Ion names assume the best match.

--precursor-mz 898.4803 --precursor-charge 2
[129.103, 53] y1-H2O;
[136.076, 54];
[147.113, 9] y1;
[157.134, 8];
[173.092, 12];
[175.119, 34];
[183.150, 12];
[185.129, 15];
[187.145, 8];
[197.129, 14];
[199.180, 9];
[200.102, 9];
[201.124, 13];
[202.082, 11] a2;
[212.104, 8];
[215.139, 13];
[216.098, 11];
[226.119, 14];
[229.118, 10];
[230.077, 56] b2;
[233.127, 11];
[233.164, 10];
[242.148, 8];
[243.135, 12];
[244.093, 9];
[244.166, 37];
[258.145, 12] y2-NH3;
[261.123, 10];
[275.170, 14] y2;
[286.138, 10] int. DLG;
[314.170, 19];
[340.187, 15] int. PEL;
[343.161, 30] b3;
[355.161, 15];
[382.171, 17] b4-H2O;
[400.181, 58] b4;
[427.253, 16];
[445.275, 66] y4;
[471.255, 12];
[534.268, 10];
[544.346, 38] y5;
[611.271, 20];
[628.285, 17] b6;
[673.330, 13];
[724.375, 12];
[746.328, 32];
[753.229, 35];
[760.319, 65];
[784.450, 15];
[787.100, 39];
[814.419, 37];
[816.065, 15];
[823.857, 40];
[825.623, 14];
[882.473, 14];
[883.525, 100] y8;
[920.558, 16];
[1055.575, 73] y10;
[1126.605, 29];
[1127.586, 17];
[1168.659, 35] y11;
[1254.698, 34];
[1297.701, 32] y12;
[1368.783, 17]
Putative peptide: (+57.02)-GDLGVEIGDPELVGIQK (0.40) or GD(+57.02)LGVEIGDPELVGIQK (0.30)
Neutral mass: 1794.946 Da

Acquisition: The digest was prepared with trypsin. The fragmentation method was HCD, and the measurements were made on Q Exactive HF.